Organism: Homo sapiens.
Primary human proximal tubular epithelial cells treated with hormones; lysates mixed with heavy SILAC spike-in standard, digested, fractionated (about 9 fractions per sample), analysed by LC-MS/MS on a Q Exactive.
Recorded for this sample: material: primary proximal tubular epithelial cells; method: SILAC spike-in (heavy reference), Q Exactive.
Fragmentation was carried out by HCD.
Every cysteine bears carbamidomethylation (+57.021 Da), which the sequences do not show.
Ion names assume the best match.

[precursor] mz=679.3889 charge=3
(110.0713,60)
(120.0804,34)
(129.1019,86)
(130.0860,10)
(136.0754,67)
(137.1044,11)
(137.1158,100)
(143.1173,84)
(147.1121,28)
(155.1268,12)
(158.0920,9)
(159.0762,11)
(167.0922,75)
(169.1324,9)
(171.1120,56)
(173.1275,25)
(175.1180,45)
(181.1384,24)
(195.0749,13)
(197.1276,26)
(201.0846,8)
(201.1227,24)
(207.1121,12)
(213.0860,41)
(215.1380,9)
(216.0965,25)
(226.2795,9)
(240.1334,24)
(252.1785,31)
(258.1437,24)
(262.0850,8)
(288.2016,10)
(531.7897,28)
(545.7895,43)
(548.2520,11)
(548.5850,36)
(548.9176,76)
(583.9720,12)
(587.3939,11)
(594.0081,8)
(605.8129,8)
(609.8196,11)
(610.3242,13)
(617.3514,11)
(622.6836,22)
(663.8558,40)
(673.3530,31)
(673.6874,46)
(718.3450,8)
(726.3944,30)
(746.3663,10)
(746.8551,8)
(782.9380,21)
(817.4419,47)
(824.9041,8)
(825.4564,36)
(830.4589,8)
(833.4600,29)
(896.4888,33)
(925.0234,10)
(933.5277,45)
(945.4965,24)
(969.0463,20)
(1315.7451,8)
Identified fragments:
147.1121  y1 +K
587.3939  y5
830.4589  y7 +QD
726.3944  y12^2
782.9380  y13^2 +L
833.4600  y14^2 +T
933.5277  y16^2 +SL
622.6836  y16^3
969.0463  y17^2 +A
171.1120  b2 +VA
258.1437  b3 +S
129.1019  y1-H2O
130.0860  y1-NH3
201.1227  y2-NH3
925.0234  y16-NH3^2
240.1334  b3-H2O
143.1173  a2
110.0713  immonium H
Proposed peptide: VASLTLHNKELQDKLQAK
How sure: 99%
Mods: none
Error: +1.1 ppm
Source protein: Ankycorbin (RAI14, Q9P0K7)
Location: 356-373
Taxon: Homo sapiens
Precursor neutral mass: 2035.145 Da